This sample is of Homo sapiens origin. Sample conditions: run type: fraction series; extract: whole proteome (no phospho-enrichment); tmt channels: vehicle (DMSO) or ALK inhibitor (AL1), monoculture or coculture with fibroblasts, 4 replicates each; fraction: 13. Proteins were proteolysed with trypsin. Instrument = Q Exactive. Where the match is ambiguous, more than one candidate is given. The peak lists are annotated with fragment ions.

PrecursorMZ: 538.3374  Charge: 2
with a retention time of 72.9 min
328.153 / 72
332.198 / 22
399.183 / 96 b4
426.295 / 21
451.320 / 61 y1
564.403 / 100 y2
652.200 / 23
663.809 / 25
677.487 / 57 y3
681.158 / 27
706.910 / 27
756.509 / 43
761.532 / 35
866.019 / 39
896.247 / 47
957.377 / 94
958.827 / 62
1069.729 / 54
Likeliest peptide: [+42.0106]-DIAGLLK[+304.2071] - favoured; or [+42.0106]-DLAGLLK[+304.2071] - outside chance
Precursor neutral mass: 1074.660 Da